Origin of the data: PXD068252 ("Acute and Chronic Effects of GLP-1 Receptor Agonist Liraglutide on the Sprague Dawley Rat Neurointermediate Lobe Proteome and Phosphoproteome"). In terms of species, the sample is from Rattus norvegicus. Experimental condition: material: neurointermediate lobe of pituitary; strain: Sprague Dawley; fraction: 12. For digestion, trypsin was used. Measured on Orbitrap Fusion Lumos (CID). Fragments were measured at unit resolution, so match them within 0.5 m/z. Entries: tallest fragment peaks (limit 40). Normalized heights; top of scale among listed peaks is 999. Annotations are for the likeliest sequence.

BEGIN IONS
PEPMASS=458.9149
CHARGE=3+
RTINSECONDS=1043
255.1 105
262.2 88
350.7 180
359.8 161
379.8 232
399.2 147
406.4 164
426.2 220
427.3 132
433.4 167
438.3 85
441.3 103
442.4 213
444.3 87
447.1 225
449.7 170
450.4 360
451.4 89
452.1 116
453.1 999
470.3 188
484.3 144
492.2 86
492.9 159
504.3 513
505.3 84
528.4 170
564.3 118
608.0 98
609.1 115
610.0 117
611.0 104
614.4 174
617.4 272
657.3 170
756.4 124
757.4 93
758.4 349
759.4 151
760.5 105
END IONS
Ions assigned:
- y2, 262.2
- y3, 399.2
- y4, 528.4
- y5, 657.3
- y6, 758.4
- y6 2+, 379.8
- b1, 433.4
- b2, 504.3
- b3, 617.4
- b4 2+, 359.8
- precursor-H2O 3+, 453.1
- b2 13C, 505.3
- y6 13C, 759.4
Proposed sequence: (+304.21)-QALTEEHSR - 99%
Modifications: a TMTpro tag on the N-terminus | Monoisotopic mass: 1373.7224 Da | Mass error: +0.4 ppm | Bond coverage: 7 of 8 | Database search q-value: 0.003 | Source protein: Alpha-actinin-1 (Actn1, Q9Z1P2) | Neutral mass: 1373.723 Da